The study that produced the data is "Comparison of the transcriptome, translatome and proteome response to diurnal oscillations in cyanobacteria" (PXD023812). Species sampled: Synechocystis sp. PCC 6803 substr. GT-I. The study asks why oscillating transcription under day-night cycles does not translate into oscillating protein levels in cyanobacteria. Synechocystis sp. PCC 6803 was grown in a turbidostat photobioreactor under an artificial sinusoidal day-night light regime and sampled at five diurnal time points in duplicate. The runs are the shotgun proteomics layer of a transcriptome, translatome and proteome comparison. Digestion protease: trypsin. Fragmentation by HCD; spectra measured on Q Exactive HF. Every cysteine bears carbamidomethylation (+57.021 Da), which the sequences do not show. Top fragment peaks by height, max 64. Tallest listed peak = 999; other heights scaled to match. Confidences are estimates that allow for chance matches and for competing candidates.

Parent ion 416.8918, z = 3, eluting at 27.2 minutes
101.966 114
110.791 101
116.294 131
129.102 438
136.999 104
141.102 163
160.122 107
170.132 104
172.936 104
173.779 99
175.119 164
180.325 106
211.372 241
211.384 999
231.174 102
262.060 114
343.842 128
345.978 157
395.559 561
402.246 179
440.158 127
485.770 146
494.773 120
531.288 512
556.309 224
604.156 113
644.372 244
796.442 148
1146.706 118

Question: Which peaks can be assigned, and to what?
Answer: 175.119 -> y1, 395.559 -> precursor-CH4SO^3, 402.246 -> y3, 485.770 -> y8-H2O^2, 494.773 -> y8^2, 531.288 -> y4, 644.372 -> y5

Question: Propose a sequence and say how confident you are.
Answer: M[+15.9949]LESKLENLR
Certainty: very strong

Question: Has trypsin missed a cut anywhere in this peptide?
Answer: 1, C-terminal to K5.